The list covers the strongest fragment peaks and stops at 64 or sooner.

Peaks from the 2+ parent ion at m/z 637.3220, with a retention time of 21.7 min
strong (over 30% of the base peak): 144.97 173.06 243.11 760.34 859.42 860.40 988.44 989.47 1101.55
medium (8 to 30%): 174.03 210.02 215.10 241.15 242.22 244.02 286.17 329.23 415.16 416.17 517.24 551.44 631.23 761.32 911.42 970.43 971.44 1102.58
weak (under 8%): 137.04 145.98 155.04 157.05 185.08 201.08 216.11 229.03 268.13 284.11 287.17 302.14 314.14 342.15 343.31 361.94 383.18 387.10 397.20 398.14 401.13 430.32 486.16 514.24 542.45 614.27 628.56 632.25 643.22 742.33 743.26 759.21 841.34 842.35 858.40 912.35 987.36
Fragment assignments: 329.23 (y3 +SSK[Label:13C(6)15N(2)]); 416.17 (y4 +S); 517.24 (y5 +T); 631.23 (y6 +N); 760.34 (y7 +E); 859.42 (y8 +V); 430.32 (y8++); 988.44 (y9 +E); 1101.55 (y10 +I); 551.44 (y10++); 173.06 (b2 +TA); 286.17 (b3 +I); 415.16 (b4 +E); 514.24 (b5 +V); 643.22 (b6 +E); 858.40 (b8 +NT); 137.04 (y1-H2O); 614.27 (y6-NH3); 742.33 (y7-H2O); 842.35 (y8-NH3); 970.43 (y9-H2O); 268.13 (b3-H2O); 397.20 (b4-H2O); 144.97 (a2); 632.25 (y6 isotope); 761.32 (y7 isotope); 860.40 (y8 isotope); 989.47 (y9 isotope); 1102.58 (y10 isotope)
Top candidate: TAIEVENTSSSK[Label:13C(6)15N(2)] [very strong, 99%]
PTMs: a heavy SILAC label on K12
Formula: C45[13C]6H88N12[15N]2O23
Bonds covered: 8 of 11
Source protein: Glucose-6-phosphate 1-epimerase (YMR099C, Q03161)
Neutral mass: 1272.629 Da

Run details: In terms of species, the sample is from Saccharomyces cerevisiae. Sample conditions: material: chromatin fraction. The digestion used trypsin. The mass spectrometer used was Orbitrap Fusion, with HCD as the fragmentation method. Fragment masses are of low resolution, good to about 0.5 m/z.